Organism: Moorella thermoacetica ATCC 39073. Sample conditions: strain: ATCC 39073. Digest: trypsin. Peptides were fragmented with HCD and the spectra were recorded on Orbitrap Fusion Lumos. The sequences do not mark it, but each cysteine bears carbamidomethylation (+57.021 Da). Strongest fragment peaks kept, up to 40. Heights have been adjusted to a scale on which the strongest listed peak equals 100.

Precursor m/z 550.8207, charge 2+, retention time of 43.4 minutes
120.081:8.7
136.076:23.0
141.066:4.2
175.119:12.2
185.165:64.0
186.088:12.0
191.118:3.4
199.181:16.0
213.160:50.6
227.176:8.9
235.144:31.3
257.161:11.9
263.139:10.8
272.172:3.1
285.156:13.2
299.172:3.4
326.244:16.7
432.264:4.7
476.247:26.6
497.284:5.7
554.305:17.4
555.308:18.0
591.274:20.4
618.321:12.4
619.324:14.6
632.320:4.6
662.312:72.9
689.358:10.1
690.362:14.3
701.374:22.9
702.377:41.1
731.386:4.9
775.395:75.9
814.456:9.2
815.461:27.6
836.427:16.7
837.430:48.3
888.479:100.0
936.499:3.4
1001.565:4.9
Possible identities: {"VIILADTAER": 0.99}
Mods: none
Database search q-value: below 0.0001
Neutral mass: 1099.627 Da
Interpreted peaks: y8 (888.479) | y7 (775.395) | y6 (662.312) | a2 (185.165) | b2 (213.160) | y4 (476.247) | y5 (591.274) | b3 (326.244) | int. II-CO (199.181) | y1 (175.119) | int. II (227.176) | y9 (1001.565)
Probable second peptide in the scan: GGAVIFGPQPR/2 at m/z 549.81, with b3 (186.088) | y2 (272.172) | b4 (285.156) | y4 (497.284) | y5 (554.305) | y6 (701.374) | y7 (814.456)